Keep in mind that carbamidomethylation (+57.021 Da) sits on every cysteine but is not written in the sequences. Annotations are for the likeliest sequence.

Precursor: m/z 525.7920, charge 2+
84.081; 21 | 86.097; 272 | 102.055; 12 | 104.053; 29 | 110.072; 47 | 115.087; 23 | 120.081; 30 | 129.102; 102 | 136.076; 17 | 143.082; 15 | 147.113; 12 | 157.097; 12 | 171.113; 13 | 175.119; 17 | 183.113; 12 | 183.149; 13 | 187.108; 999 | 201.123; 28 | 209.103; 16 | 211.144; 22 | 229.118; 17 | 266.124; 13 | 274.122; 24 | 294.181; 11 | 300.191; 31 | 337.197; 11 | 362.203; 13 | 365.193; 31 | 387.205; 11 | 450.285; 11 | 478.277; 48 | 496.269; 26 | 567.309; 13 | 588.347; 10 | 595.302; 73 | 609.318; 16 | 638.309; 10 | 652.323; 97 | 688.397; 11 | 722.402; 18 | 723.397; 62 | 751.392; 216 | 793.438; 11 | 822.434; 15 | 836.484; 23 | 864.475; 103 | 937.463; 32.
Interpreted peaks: 187.108: y2 +PA | 300.191: y3 +L | 143.082: b2 +AA | 274.122: b3 +M | 387.205: b4 +I | 595.302: b6 +HA | 652.323: b7 +G | 751.392: b8 +V | 864.475: b9 +L | 115.087: a2 | 567.309: a6 | 723.397: a8 | 836.484: a9 | 129.102: int(GV-CO) | 157.097: int(GV) | 183.149: int(LP-CO) | 209.103: int(HA) | 211.144: int(LP) | 266.124: int(HAG) | 365.193: int(HAGV) | 86.097: L/I immonium | 104.053: M immonium | 110.072: H immonium
Rank 1: AAMIHAGVLPA
Chance of being right: 0.99
Modifications: none; Calculated mass: 1049.5692 Da; Precursor error: +0.2 ppm; Cleavages seen: 7 of 10; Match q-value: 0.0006; Protein match: 4-hydroxy-tetrahydrodipicolinate synthase (dapA, A0A3G8M6E5); Residues: 287-297; Order taken from the database: H5-A6, P10-A11

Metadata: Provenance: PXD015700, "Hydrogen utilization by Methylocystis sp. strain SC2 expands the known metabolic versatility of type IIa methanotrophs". The sample derives from Methylocystis hydrogenophila. Recorded for this sample: strain: SC2; material: cells. The digest was prepared with trypsin. The instrument used was Q Exactive.